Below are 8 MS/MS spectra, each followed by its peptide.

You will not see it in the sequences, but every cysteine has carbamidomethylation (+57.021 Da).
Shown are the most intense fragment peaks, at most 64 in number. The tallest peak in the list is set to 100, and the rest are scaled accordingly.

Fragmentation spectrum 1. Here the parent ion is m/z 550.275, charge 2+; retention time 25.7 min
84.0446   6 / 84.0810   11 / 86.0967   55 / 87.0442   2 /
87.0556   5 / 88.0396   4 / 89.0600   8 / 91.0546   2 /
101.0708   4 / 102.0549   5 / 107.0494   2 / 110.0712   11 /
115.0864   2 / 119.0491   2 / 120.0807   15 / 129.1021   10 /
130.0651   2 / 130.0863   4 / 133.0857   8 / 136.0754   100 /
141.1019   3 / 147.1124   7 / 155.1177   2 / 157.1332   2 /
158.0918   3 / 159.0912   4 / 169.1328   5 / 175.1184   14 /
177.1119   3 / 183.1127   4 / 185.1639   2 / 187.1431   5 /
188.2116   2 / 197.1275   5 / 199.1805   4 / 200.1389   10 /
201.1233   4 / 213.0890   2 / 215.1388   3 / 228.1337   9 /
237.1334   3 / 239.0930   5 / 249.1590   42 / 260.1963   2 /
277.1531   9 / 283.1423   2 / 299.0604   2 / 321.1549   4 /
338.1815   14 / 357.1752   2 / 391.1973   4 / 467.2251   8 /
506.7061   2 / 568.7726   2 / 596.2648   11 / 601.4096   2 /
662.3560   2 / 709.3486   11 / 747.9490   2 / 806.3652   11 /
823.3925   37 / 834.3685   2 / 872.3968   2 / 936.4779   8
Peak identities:
* 175.1184 = y1+
* 338.1815 = y2+
* 467.2251 = y3+
* 596.2648 = y4+
* 709.3486 = y5+
* 823.3925 = y6+
* 936.4779 = y7+
* 277.1531 = b2+
* 391.1973 = b3+
* 158.0918 = y1-NH3+
* 321.1549 = y2-NH3+
* 806.3652 = y6-NH3+
* 249.1590 = a2+
* 200.1389 = int LN-CO
* 228.1337 = int LN
* 357.1752 = int NLE
* 84.0446 = immonium E-H2O
* 86.0967 = immonium L/I
* 87.0556 = immonium N
* 102.0549 = immonium E
* 136.0754 = immonium Y
Call: YLNLEEYR, probability 99%

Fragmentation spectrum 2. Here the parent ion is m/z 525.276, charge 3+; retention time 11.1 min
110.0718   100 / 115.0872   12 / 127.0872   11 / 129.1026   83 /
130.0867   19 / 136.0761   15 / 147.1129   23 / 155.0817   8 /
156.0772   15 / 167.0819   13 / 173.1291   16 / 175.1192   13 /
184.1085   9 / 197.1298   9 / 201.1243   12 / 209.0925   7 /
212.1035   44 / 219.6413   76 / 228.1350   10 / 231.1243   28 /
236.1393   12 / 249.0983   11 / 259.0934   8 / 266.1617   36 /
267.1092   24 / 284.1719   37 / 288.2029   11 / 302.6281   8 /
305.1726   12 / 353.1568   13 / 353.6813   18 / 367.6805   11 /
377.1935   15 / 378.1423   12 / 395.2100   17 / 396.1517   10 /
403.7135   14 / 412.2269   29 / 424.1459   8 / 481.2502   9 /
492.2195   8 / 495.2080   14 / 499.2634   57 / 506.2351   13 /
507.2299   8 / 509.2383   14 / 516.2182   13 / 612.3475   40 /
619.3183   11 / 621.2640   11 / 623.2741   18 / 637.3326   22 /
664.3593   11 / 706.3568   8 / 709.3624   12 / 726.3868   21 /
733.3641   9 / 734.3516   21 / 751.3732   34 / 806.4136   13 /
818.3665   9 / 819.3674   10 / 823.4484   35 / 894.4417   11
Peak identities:
* 147.1129 = y1+
* 284.1719 = y2+
* 412.2269 = y3+
* 499.2634 = y4+
* 612.3475 = y5+
* 726.3868 = y6+
* 823.4484 = y7+
* 266.1617 = b2+
* 395.2100 = b3+
* 637.3326 = b5+
* 751.3732 = b6+
* 129.1026 = y1-H2O+
* 130.0867 = y1-NH3+
* 481.2502 = y4-H2O+
* 709.3624 = y6-NH3+
* 806.4136 = y7-NH3+
* 403.7135 = y7-NH3++
* 377.1935 = b3-H2O+
* 506.2351 = b4-H2O+
* 619.3183 = b5-H2O+
* 733.3641 = b6-H2O+
* 734.3516 = b6-NH3+
* 367.6805 = b6-NH3++
* 173.1291 = int IS-CO
* 184.1085 = int NP-CO
* 201.1243 = int IS
* 212.1035 = int NP
* 228.1350 = int IN
* 249.0983 = int HE-H2O
* 259.0934 = int EE
* 267.1092 = int HE
* 353.1568 = int SQH
* 378.1423 = int HEE-H2O
* 396.1517 = int HEE
* 509.2383 = int HEEI
* 110.0718 = immonium H
Call: KHEEINPNISQHK, probability 99%

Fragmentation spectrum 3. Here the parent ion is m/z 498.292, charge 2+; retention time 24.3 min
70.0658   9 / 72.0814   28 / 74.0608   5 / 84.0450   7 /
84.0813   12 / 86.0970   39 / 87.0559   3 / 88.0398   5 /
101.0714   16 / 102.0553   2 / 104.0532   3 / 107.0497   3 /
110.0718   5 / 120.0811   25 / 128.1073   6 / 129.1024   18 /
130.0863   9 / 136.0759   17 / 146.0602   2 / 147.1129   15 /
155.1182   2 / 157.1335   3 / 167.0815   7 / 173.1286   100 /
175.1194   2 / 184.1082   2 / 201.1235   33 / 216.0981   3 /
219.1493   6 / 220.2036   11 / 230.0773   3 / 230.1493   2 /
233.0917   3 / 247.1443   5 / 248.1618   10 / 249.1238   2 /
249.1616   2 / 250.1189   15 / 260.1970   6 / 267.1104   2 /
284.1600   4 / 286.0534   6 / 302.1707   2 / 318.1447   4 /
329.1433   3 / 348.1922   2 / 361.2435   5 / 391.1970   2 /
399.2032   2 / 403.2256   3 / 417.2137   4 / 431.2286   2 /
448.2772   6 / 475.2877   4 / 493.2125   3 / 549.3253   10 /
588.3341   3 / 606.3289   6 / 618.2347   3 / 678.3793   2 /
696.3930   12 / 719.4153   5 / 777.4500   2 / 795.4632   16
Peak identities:
* 147.1129 = y1+
* 248.1618 = y2+
* 361.2435 = y3+
* 448.2772 = y4+
* 549.3253 = y5+
* 696.3930 = y6+
* 795.4632 = y7+
* 201.1235 = b2+
* 129.1024 = y1-H2O+
* 130.0863 = y1-NH3+
* 230.1493 = y2-H2O+
* 678.3793 = y6-H2O+
* 777.4500 = y7-H2O+
* 74.0608 = a1+
* 173.1286 = a2+
* 219.1493 = int VF-CO
* 247.1443 = int VF
* 249.1238 = int FT
* 284.1600 = int TSL-H2O
* 302.1707 = int TSL
* 348.1922 = int VFT
* 72.0814 = immonium V
* 84.0813 = immonium K-NH3
* 86.0970 = immonium L/I
* 120.0811 = immonium F
Call: TVVFTSLTK, probability 99%

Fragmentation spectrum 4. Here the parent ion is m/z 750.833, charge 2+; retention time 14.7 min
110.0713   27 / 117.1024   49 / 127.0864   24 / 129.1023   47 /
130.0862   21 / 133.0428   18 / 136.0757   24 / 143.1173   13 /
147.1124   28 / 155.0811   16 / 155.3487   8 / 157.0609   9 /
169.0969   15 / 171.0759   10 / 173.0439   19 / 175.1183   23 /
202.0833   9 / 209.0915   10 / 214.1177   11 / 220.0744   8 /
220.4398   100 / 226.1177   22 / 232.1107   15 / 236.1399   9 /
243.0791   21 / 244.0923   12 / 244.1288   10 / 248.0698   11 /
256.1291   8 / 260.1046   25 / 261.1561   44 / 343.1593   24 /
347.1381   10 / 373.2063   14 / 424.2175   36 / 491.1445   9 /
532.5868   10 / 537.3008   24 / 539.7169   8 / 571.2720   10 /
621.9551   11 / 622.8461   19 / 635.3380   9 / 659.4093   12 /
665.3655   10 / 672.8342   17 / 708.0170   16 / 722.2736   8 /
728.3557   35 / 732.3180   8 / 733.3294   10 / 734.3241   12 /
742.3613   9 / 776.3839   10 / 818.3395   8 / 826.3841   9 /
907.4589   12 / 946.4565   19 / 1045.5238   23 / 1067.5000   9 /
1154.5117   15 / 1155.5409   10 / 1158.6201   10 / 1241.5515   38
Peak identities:
* 147.1124 = y1+
* 261.1561 = y2+
* 424.2175 = y3+
* 537.3008 = y4+
* 665.3655 = y5+
* 907.4589 = y7+
* 1067.5000 = y8+
* 1154.5117 = y9+
* 1241.5515 = y10+
* 260.1046 = b2+
* 347.1381 = b3+
* 129.1023 = y1-H2O+
* 130.0862 = y1-NH3+
* 244.1288 = y2-NH3+
* 776.3839 = y6-NH3+
* 232.1107 = a2+
* 133.0428 = immonium C(cam)
* 136.0757 = immonium Y
Call: VCSSCNQQLYNK, probability 99%

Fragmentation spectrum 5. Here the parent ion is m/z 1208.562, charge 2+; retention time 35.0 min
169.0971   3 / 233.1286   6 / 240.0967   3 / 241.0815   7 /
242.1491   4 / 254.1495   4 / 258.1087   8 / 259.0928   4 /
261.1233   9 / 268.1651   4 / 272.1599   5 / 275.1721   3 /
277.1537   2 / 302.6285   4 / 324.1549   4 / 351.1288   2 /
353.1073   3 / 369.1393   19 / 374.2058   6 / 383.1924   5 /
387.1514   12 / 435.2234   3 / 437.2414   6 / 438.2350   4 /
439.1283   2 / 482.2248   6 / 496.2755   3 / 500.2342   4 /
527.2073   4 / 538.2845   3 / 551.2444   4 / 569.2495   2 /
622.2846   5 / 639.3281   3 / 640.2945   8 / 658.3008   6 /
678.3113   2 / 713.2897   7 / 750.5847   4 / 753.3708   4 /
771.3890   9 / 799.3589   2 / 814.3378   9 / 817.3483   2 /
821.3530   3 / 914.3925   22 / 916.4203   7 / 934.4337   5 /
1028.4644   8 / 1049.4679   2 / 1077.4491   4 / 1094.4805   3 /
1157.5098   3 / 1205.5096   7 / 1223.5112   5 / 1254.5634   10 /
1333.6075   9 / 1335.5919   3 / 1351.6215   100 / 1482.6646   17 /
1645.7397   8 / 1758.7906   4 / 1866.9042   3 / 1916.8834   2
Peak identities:
* 275.1721 = y2+
* 438.2350 = y3+
* 713.2897 = y5+
* 814.3378 = y6+
* 1028.4644 = y8+
* 1157.5098 = y9+
* 1254.5634 = y10+
* 1351.6215 = y11+
* 1482.6646 = y12+
* 1645.7397 = y13+
* 1758.7906 = y14+
* 1916.8834 = y16+
* 259.0928 = b2+
* 387.1514 = b3+
* 500.2342 = b4+
* 658.3008 = b6+
* 771.3890 = b7+
* 934.4337 = b8+
* 1333.6075 = y11-H2O+
* 241.0815 = b2-H2O+
* 369.1393 = b3-H2O+
* 482.2248 = b4-H2O+
* 569.2495 = b5-H2O+
* 640.2945 = b6-H2O+
* 753.3708 = b7-H2O+
* 240.0967 = int EQ-H2O
* 242.1491 = int QL
* 254.1495 = int LSA-H2O
* 258.1087 = int EQ
* 272.1599 = int LSA
* 277.1537 = int LY
* 324.1549 = int PPE
* 435.2234 = int SALY
* 437.2414 = int PPEL
* 439.1283 = int CDY
* 538.2845 = int PPELT
Call: EEQLSALYMPPELTTCDYQK, probability 99%

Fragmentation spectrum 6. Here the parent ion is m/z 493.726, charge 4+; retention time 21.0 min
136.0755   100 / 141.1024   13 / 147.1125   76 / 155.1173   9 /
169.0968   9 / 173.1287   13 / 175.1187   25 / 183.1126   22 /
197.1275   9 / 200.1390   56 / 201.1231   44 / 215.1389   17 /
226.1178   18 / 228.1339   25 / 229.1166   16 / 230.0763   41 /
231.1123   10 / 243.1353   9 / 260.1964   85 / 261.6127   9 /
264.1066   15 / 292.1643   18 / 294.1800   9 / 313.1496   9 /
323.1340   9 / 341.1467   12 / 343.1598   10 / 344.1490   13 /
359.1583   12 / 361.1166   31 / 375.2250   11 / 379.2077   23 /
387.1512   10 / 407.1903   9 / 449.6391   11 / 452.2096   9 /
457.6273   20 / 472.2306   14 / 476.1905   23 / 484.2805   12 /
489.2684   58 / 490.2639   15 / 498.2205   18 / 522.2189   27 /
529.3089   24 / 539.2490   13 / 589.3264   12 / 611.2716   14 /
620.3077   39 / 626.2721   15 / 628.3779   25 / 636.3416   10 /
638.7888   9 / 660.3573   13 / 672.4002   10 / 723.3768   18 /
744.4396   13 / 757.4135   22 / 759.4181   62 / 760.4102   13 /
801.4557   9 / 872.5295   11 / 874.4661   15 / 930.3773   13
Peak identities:
* 147.1125 = y1+
* 260.1964 = y2+
* 375.2250 = y3+
* 489.2684 = y4+
* 620.3077 = y5+
* 292.1643 = b2+
* 407.1903 = b3+
* 522.2189 = b4+
* 261.6127 = b4++
* 611.2716 = b10++
* 343.1598 = int LDN
* 359.1583 = int KDD
* 361.1166 = int DNM
* 136.0755 = immonium Y
Call: YKDDLDNKDNMMNDIK, probability 99%

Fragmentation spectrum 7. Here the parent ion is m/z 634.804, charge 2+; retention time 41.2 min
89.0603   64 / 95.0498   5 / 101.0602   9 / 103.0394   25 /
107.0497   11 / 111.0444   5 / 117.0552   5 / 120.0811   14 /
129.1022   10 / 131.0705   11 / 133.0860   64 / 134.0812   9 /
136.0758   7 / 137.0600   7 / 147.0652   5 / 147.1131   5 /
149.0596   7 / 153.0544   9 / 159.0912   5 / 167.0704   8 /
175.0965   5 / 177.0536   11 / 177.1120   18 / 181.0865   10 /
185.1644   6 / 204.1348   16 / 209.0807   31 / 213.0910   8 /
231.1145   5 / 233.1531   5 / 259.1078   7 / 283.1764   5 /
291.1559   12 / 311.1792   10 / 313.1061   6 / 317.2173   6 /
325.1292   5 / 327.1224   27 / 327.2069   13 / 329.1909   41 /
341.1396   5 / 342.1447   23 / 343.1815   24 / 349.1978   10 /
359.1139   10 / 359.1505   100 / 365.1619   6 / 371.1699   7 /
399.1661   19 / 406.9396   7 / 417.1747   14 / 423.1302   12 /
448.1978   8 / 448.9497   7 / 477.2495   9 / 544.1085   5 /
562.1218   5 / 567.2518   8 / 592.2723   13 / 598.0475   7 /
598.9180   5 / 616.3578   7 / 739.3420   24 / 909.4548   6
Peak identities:
* 147.1131 = y1+
* 204.1348 = y2+
* 317.2173 = y3+
* 477.2495 = y4+
* 592.2723 = y5+
* 739.3420 = y6+
* 909.4548 = y8+
* 259.1078 = b2+
* 417.1747 = b4+
* 129.1022 = y1-H2O+
* 342.1447 = b3-H2O+
* 399.1661 = b4-H2O+
* 231.1145 = a2+
* 120.0811 = immonium F
Call: [Gln->pyro-Glu]-QFTGLFDCLGK, probability 99%

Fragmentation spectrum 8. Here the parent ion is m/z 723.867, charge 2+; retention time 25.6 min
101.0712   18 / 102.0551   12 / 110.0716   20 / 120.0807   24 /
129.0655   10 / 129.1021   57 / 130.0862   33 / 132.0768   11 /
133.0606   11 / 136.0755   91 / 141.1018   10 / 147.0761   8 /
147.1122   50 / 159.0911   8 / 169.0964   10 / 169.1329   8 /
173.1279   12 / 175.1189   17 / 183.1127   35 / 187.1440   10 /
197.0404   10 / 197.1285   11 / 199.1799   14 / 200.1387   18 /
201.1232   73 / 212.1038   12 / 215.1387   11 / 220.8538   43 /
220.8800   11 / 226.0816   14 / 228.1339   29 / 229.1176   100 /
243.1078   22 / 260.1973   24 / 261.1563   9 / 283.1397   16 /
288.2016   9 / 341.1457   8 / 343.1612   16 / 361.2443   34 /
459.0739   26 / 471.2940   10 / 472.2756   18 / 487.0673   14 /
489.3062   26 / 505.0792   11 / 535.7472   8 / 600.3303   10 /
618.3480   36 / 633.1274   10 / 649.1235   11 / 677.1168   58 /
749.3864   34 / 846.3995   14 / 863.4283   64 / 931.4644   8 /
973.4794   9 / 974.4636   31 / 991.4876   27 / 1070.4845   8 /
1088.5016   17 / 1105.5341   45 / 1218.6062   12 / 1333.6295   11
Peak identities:
* 147.1122 = y1+
* 260.1973 = y2+
* 361.2443 = y3+
* 489.3062 = y4+
* 618.3480 = y5+
* 749.3864 = y6+
* 863.4283 = y7+
* 991.4876 = y8+
* 1105.5341 = y9+
* 1218.6062 = y10+
* 1333.6295 = y11+
* 229.1176 = b2+
* 129.1021 = y1-H2O+
* 130.0862 = y1-NH3+
* 471.2940 = y4-H2O+
* 472.2756 = y4-NH3+
* 600.3303 = y5-H2O+
* 846.3995 = y7-NH3+
* 973.4794 = y8-H2O+
* 974.4636 = y8-NH3+
* 1088.5016 = y9-NH3+
* 201.1232 = a2+
* 187.1440 = int TL-CO
* 197.1285 = int TL-H2O
* 200.1387 = int LN-CO
* 215.1387 = int TL
* 228.1339 = int LN
* 243.1078 = int NQ
* 343.1612 = int DLN
* 101.0712 = immonium Q
* 102.0551 = immonium E
Call: IDLNQNMEQTLK, probability 99%

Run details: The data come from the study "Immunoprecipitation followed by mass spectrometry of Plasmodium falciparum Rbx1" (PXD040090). The sample comes from Plasmodium falciparum 3D7. Recorded for this sample: genotype: episomal PfRbx1-myc expression; treatment: Myc-Trap immunoprecipitation; extract: anti-Myc immunoprecipitate eluate. Protein cleavage by trypsin. Fragmentation: HCD; instrument: Q Exactive HF.